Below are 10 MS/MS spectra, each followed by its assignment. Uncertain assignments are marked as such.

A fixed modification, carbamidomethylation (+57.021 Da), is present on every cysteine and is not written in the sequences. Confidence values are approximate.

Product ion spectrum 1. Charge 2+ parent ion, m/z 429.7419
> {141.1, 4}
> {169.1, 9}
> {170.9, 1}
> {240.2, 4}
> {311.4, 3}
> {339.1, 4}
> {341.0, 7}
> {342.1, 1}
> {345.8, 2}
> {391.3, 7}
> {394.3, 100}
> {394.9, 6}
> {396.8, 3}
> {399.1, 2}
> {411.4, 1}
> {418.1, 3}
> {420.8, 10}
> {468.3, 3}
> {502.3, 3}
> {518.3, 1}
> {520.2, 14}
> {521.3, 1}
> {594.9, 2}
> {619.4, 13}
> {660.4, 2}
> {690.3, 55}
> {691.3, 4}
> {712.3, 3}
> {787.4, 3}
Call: APAVEPFK, probability 99%
Modifications: none
What each peak is: 394.3 y7^2; 690.3 y6; 520.2 y4; 619.4 y5; 420.8 precursor-H2O^2; 169.1 b2; 391.3 y3; 141.1 a2; 691.3 y6 13C; 240.2 b3; 339.1 b4; 468.3 b5; 502.3 y4-H2O; 787.4 y7; 712.3 b7; 345.8 y6^2; 521.3 y4 13C

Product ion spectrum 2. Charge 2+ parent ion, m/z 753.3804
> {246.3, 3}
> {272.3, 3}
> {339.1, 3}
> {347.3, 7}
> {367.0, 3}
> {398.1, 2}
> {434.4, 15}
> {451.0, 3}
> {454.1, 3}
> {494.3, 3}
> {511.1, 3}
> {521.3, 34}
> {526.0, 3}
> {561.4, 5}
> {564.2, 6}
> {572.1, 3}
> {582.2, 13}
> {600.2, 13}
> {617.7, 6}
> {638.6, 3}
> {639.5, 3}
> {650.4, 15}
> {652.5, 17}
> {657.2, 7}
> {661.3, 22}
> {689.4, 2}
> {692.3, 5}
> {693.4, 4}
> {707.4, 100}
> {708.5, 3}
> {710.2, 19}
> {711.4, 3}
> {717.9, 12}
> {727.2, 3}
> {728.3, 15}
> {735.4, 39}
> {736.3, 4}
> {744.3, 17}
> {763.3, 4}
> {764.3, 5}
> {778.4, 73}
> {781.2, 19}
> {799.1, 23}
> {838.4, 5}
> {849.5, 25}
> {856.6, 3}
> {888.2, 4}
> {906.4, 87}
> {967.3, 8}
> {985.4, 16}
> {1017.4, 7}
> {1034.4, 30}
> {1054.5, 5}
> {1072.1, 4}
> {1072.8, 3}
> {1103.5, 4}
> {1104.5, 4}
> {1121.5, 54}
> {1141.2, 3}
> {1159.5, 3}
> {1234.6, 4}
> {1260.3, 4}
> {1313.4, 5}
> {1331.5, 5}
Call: LASLSQGAAGESSTAR, probability 99%
Modifications: none | Source protein: Os02g0198600 protein (Os02g0198600, Q6H734)
What each peak is: 707.4 y7; 906.4 y10; 778.4 y8; 1121.5 y12; 521.3 y5; 1034.4 y11; 849.5 y9; 799.1 b9; 661.3 y14^2; 781.2 b9-H2O; 710.2 b8-H2O; 652.5 y14-H2O^2; 744.3 precursor-H2O^2; 985.4 b11; 650.4 y6; 434.4 y4; 728.3 b8; 600.2 b6; 582.2 b6-H2O; 347.3 y3; 657.2 b7; 1017.4 y11-NH3; 838.4 b10-H2O; 1054.5 b12-H2O; 561.4 y12^2; 1331.5 b15; 1234.6 y13; 1103.5 y12-H2O; 1159.5 b13; 639.5 b7-H2O; 708.5 y7 13C; 272.3 b3; 856.6 b10; 689.4 y7-H2O

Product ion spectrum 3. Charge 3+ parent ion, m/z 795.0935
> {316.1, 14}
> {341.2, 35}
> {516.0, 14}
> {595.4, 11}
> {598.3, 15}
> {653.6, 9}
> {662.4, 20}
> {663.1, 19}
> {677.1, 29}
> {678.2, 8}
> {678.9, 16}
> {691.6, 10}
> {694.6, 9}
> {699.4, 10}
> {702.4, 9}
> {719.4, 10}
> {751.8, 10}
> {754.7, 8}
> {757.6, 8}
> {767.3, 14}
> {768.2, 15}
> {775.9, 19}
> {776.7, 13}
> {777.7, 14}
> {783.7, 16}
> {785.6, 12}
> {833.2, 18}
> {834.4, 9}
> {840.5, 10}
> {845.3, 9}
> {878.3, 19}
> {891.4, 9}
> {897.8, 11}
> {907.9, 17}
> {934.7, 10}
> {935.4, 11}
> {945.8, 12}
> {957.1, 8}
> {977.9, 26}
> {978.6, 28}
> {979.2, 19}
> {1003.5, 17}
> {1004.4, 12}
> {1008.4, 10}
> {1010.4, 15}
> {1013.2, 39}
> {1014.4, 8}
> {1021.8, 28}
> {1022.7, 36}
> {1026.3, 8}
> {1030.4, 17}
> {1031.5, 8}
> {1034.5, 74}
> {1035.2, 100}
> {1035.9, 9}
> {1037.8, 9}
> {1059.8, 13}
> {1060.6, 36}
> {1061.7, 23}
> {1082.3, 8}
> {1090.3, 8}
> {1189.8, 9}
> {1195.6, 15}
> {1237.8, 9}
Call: WELSIRPSLLQGGLEDFTPPK, probability 99%
Modifications: none
What each peak is: 1034.5 y19^2; 1013.2 b18-H2O^2; 1060.6 y10; 341.2 y3; 977.9 y18^2; 1061.7 y10 13C; 662.4 b11^2; 775.9 b14^2; 1003.5 y9; 1195.6 b10; 598.3 b10^2; 316.1 b2; 785.6 b6; 1004.4 y9 13C; 751.8 y14^2; 934.7 y17^2; 840.5 b15^2; 719.4 b13^2; 1090.3 y20-H2O^2

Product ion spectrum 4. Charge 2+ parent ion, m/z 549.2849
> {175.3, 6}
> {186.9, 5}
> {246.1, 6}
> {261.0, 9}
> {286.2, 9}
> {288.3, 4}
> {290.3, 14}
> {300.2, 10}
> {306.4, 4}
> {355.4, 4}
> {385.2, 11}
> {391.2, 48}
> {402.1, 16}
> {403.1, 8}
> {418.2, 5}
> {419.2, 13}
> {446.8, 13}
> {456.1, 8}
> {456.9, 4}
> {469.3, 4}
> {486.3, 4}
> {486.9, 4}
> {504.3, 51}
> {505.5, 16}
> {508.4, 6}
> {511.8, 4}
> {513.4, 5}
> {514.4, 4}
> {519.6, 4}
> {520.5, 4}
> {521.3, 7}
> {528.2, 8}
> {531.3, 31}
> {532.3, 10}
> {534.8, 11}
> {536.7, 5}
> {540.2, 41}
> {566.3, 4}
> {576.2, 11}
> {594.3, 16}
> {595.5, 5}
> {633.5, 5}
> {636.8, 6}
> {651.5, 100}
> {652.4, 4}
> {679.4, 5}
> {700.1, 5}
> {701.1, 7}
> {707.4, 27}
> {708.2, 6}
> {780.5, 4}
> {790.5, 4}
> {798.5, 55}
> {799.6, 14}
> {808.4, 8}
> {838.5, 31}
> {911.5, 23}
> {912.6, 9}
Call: GELFFLTDR, probability 98%
Modifications: none
What each peak is: 651.5 y5; 798.5 y6; 504.3 y4; 391.2 y3; 540.2 precursor-H2O^2; 707.4 b6; 911.5 y7; 594.3 b5; 505.5 y4 13C; 290.3 y2; 799.6 y6 13C; 300.2 b3; 912.6 y7 13C; 808.4 b7; 175.3 y1; 708.2 b6 13C; 679.4 a6; 186.9 b2; 566.3 a5; 652.4 y5 13C; 790.5 b7-H2O; 486.3 y4-H2O

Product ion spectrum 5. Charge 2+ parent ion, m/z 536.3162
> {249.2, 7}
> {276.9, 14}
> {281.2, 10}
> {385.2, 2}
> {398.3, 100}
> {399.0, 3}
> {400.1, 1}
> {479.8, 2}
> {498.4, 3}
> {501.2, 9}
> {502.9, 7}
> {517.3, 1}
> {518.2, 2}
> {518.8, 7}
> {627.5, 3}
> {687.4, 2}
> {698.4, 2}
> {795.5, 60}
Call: IYPAELPIR, probability 99%
Modifications: none
What each peak is: 398.3 y7^2; 795.5 y7; 249.2 a2; 498.4 y4; 627.5 y5; 687.4 b6; 385.2 y3; 698.4 y6

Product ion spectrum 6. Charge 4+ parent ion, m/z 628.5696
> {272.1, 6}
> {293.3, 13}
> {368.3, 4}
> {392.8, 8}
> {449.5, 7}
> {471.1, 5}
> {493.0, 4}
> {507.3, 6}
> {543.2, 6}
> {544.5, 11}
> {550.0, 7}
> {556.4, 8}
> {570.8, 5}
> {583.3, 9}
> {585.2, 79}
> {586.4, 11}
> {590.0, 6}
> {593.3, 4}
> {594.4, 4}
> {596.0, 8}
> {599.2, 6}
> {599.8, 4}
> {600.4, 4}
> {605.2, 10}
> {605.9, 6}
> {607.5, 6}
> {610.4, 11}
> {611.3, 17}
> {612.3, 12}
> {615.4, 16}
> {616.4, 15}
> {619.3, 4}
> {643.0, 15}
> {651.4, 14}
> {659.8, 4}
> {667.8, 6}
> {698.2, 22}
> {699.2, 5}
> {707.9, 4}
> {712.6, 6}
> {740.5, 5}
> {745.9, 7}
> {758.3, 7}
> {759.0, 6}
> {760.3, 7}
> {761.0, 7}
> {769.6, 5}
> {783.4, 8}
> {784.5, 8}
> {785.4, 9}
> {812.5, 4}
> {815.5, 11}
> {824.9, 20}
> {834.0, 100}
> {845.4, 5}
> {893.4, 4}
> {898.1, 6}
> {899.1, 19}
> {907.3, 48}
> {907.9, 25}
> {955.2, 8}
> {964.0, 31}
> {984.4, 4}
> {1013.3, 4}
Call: EYIEHPAHVEFANEFLPVLEK, probability 90%
Modifications: none | Source protein: Os01g0516600 protein (Os01g0516600, A0A0P0V3N9)
What each peak is: 834.0 b14^2; 585.2 y5; 907.3 b15^2; 964.0 b16^2; 698.2 y6; 824.9 b14-H2O^2; 643.0 b16^3; 605.2 b15^3; 556.4 b14^3; 699.2 y6 13C; 845.4 y7

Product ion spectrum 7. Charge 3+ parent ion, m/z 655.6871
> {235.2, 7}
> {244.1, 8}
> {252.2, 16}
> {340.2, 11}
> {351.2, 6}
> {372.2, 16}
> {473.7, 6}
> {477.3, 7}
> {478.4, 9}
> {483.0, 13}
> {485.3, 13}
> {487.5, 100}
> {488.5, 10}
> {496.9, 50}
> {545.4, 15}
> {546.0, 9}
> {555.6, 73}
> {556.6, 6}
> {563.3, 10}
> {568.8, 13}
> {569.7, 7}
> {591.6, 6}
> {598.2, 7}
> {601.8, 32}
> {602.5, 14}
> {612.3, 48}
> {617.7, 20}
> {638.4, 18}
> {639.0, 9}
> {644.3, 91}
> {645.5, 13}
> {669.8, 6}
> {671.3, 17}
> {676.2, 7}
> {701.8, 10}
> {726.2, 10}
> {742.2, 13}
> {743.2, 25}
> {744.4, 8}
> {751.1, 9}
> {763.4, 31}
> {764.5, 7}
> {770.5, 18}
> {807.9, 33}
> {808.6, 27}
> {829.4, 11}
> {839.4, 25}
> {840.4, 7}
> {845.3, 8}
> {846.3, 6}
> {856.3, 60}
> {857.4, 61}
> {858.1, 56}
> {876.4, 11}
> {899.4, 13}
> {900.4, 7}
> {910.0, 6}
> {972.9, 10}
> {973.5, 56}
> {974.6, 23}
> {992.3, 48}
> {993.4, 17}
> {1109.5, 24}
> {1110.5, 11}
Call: NHVNYDIPLEVWIKPK, probability 90%
Modifications: none
What each peak is: 555.6 y9^2; 857.4 y14^2; 856.3 b7; 612.3 y10^2; 807.9 y13^2; 839.4 b7-NH3; 743.2 b6; 1109.5 y9; 617.7 y15^3; 770.5 y6; 671.3 y5; 372.2 y3; 252.2 b2; 899.4 y7; 485.3 y4; 1110.5 y9 13C; 726.2 b6-NH3; 751.1 y12^2; 744.4 b6 13C; 244.1 y2; 840.4 b7-NH3 13C; 900.4 y7 13C; 477.3 b8^2; 598.2 b10^2; 669.8 y11^2; 351.2 b3; 910.0 b15^2

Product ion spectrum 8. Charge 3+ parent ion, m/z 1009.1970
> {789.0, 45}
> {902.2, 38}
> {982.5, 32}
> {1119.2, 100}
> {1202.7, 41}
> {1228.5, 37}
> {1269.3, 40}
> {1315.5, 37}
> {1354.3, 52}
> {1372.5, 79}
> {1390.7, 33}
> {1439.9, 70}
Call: LPFAIIDELTDGSPAAVDGLQLWDEIVK, probability 60%
What each peak is: 1119.2 b22^2; 1372.5 b13; 1439.9 b27^2; 1269.3 b24^2; 902.2 y7; 1315.5 y11; 1228.5 b11; 1390.7 b26^2

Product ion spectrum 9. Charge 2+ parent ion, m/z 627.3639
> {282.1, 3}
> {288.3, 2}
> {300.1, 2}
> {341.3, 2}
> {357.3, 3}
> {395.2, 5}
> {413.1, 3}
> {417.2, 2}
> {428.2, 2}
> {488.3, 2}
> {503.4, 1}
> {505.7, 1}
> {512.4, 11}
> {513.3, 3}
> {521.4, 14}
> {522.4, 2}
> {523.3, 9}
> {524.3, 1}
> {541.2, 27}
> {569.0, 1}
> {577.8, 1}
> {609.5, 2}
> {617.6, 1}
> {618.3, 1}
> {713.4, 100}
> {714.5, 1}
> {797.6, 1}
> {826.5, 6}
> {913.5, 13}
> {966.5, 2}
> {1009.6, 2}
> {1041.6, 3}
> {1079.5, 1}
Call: VLQSLPQAELR, probability 99%
Modifications: none
What each peak is: 713.4 y6; 541.2 b5; 521.4 y9^2; 913.5 y8; 512.4 y9-H2O^2; 523.3 b5-H2O; 826.5 y7; 1041.6 y9; 357.3 y6^2; 341.3 b3; 488.3 y4; 417.2 y3; 966.5 b9; 714.5 y6 13C

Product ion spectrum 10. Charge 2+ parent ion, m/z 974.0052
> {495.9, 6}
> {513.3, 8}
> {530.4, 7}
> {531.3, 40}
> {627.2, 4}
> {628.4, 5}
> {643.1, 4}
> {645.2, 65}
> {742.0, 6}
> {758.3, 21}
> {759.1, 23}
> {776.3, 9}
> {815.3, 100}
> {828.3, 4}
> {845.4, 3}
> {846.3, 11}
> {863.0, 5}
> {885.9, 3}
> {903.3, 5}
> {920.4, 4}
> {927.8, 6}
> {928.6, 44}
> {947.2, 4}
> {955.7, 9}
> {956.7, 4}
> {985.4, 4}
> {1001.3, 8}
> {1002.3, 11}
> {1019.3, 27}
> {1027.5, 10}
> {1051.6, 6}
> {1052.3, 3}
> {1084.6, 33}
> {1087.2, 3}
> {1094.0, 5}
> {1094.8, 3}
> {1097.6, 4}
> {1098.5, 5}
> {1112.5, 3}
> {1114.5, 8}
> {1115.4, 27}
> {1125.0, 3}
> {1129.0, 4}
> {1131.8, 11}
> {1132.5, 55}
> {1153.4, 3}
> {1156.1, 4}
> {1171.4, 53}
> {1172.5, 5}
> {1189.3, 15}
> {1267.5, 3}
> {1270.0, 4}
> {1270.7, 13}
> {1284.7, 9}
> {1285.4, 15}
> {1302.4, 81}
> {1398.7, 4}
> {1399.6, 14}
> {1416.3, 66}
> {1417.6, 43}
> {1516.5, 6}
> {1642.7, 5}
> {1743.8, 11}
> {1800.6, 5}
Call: ANNMVFVSGVLGLNPETGK, probability 99%
Modifications: none | Source protein: Os07g0516200 protein (P0048D08.132, Q69QT6)
What each peak is: 815.3 y8; 1302.4 b13; 1416.3 b14; 645.2 y6; 1132.5 b11; 1171.4 y12; 928.6 y9; 1417.6 y14; 531.3 y5; 1084.6 y11; 1115.4 b11-NH3; 1019.3 b10; 759.1 b7-NH3 or y15^2; 758.3 y7 or b7-H2O; 1285.4 b13-NH3; 1189.3 b12; 1399.6 b14-NH3 or y14-H2O; 1270.7 y13; 1743.8 b17; 846.3 b8-NH3; 1002.3 b10-NH3; 1027.5 y10; 1284.7 b13-H2O; 776.3 b7; 1001.3 b10-H2O; 1114.5 b11-H2O; 1800.6 b18; 903.3 b9-NH3; 1642.7 b16; 1398.7 b14-H2O; 627.2 y6-H2O; 920.4 b9; 1153.4 y12-H2O; 845.4 b8-H2O

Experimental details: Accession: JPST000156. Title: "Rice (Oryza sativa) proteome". In terms of species, the sample is from Oryza sativa. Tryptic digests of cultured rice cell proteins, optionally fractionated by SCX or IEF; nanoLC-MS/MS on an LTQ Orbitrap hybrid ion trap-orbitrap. The proteins were cleaved with trypsin. Acquisition instrument: LTQ Orbitrap. The fragment scans are low resolution (about ±0.5 m/z).